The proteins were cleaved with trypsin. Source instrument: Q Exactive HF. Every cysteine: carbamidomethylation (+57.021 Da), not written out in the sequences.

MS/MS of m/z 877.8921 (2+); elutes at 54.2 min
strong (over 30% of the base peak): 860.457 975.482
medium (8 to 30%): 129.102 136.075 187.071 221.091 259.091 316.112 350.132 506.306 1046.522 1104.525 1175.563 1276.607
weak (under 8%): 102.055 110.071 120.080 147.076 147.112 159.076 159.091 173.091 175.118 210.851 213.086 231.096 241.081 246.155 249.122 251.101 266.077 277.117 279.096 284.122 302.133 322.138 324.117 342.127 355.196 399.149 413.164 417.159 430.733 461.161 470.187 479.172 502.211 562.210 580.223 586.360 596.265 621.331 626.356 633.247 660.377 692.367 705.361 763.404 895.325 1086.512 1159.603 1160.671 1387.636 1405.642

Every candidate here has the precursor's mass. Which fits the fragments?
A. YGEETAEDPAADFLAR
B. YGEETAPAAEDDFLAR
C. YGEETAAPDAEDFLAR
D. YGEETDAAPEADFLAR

YGEETAEDPAADFLAR, listed as A.

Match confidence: fairly confident
Peaks accounted for: imm. E 102.055, imm. F 120.080, imm. Y 136.075, GE-CO internal 159.076, TA internal 173.091, y(1) 175.118, GE internal 187.071, DP internal 213.086, b(2) 221.091, ET internal 231.096, EE-H2O internal 241.081, y(2) 246.155, EE internal 259.091, DPA internal 284.122, ETA internal 302.133, GEE internal 316.112, a(3) 322.138, EDP-H2O internal 324.117, EDP internal 342.127, b(3) 350.132, AEDP internal 413.164, GEET internal 417.159, y(8)++ 430.733, b(4)-H2O 461.161, b(4) 479.172, y(4) 506.306, b(5)-H2O 562.210, b(5) 580.223, y(5) 621.331, b(6)-H2O 633.247, y(6) 692.367, y(7) 763.404, y(8) 860.457, b(8) 895.325, y(9) 975.482, y(10)-H2O 1086.512, y(10) 1104.525, y(11) 1175.563, y(12) 1276.607, y(13)-H2O 1387.636, y(13) 1405.642